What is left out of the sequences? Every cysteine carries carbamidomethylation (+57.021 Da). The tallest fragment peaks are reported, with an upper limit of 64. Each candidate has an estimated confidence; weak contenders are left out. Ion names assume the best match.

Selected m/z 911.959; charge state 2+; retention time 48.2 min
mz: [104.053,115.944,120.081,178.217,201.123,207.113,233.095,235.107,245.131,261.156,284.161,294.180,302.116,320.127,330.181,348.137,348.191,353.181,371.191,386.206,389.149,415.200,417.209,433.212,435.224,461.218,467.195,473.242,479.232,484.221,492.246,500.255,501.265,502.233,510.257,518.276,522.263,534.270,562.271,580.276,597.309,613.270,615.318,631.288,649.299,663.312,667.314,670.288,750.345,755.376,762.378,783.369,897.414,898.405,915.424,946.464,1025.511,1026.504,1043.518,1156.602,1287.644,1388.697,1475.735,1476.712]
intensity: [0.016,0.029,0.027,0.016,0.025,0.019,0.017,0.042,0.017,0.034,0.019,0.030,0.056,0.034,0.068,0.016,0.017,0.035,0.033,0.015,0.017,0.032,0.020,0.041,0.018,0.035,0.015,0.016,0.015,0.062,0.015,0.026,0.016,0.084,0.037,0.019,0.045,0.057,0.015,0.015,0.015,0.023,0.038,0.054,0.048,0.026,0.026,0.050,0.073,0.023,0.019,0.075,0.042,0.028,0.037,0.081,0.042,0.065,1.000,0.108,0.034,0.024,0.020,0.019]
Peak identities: 104.053 imm M; 120.081 imm F; 201.123 int. SI; 207.113 a2; 233.095 int. TM; 235.107 b2; 245.131 int. ML; 261.156 y2; 284.161 int. PVS; 294.180 int. PPV; 302.116 int. STM-H2O; 320.127 int. STM; 330.181 b3-H2O; 348.191 b3; 417.209 b4-H2O; 433.212 int. ISTM; 435.224 b4; 510.257 int. PPVSE; 522.263 y9++; 534.270 y4; 649.299 b6-H2O; 663.312 y5; 667.314 b6; 670.288 int. PPVSEC; 750.345 y6; 762.378 b7-H2O; 946.464 y8; 1025.511 y9-H2O; 1043.518 y9; 1156.602 y10; 1287.644 y11; 1388.697 y12; 1475.735 y13
Candidate peptides:
- FSISTMLPPVSECINK (prob. 0.99)
Molecular formula: C80H131N19O25S2
Calculated mass: 1821.9005 Da
Intensity explained: 70%
Bond coverage: 11 of 15

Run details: Synthetic tryptic peptides representing human proteins were made in pools of about 1,000 peptides and measured by LC-MS/MS. Runs differ by peptide pool and by fragmentation method (HCD, CID, ETD, EThCD), to build a spectral library for deep-learning spectrum prediction. Sample conditions: run type: standard; material: synthetic tryptic peptide pool. Instrument: Orbitrap Fusion ETD, HCD. Sample: chemically synthesised peptides.